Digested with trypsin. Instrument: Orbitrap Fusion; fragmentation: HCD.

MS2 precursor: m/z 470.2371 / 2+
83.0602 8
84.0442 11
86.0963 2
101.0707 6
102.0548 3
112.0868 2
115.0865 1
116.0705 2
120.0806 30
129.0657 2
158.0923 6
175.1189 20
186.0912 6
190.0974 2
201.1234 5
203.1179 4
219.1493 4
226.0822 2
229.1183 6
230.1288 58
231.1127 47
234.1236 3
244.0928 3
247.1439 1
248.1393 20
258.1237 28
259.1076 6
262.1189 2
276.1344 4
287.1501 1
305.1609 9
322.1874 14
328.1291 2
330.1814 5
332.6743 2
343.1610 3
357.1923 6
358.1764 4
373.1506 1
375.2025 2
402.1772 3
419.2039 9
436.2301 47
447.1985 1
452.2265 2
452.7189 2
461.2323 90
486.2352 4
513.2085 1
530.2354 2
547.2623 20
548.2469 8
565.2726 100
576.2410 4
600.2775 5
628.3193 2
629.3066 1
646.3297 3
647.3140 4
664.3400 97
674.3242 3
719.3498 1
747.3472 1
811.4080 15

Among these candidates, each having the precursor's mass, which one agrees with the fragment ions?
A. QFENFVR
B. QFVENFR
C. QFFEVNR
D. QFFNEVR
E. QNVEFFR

The answer is B, QFVENFR.

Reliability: 99%
Annotated peaks:
84.0442,E-H2O immonium
101.0707,a1
102.0548,E immonium
112.0868,R-NH3 immonium
120.0806,F immonium
158.0923,y1-NH3
175.1189,y1
201.1234,internal-VE-CO
219.1493,internal-FV-CO
226.0822,internal-EN-H2O
229.1183,internal-VE
234.1236,internal-NF-CO
244.0928,internal-EN
247.1439,internal-FV
248.1393,a2
258.1237,b2-H2O
259.1076,b2-NH3
262.1189,internal-NF
276.1344,b2
305.1609,y2-NH3
322.1874,y2
332.6743,y5++
343.1610,internal-VEN
357.1923,b3-H2O
358.1764,b3-NH3
375.2025,b3
419.2039,y3-NH3
436.2301,y3
461.2323,precursor-H2O++
486.2352,b4-H2O
547.2623,y4-H2O
548.2469,y4-NH3
565.2726,y4
600.2775,b5-H2O
646.3297,y5-H2O
647.3140,y5-NH3
664.3400,y5
747.3472,b6-H2O
811.4080,y6